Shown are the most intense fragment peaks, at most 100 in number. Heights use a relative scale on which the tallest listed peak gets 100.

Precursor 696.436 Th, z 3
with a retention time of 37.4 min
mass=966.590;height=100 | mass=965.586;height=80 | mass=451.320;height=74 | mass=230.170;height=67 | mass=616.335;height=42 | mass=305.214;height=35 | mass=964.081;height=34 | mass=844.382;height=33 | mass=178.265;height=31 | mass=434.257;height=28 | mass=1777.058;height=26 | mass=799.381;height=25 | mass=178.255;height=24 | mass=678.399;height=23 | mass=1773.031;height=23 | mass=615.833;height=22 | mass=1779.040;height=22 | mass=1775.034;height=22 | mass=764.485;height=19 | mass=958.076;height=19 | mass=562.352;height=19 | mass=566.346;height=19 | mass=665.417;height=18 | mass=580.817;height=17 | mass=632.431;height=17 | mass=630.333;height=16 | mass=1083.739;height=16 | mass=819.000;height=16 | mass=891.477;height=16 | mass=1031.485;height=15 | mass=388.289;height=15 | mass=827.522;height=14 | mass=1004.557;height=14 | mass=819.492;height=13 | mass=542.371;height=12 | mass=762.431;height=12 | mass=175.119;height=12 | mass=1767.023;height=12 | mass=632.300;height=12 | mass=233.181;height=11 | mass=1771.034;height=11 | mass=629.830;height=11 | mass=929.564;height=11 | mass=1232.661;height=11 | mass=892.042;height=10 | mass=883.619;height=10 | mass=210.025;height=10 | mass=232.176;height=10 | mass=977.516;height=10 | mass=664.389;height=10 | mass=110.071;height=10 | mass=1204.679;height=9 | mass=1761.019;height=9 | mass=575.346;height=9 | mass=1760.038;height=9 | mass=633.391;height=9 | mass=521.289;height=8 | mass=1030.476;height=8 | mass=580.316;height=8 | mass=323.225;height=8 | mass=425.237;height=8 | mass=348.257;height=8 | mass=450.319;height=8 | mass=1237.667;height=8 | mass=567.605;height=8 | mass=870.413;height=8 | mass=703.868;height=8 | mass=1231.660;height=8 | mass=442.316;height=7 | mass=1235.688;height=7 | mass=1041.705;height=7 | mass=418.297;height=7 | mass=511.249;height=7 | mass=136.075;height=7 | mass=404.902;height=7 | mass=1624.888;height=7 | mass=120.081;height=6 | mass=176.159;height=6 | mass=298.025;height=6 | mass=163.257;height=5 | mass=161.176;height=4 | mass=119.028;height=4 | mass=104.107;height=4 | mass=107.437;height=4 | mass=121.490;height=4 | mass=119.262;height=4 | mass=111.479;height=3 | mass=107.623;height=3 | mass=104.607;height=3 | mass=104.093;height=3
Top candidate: EK[+304.2071]AEELSLK[+304.2071]K[+304.2071] - confident, 98%
Modified residues: a TMTpro tag on K2, a TMTpro tag on K9 and a TMTpro tag on K10; Monoisotopic mass: 2086.2819 Da; Intensity explained: 18%; Backbone bonds with an ion: 7 of 9; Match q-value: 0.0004; Precursor neutral mass: 2086.286 Da
Ion assignments:
intact tag	305.214
y2(2+)	442.316
y1	451.320
y4(2+)	542.371
b2	562.352
b3	633.391
b4	762.431
b9(2+)	819.000
y2	883.619
b5	891.477
b6	1004.557
y4	1083.739
b8	1204.679

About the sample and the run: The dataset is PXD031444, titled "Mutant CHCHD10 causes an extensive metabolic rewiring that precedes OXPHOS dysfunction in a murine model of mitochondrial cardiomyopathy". Material from Mus musculus was analysed. Peptides were produced with trypsin as the protease. Instrument and fragmentation method: Orbitrap Fusion Lumos, HCD.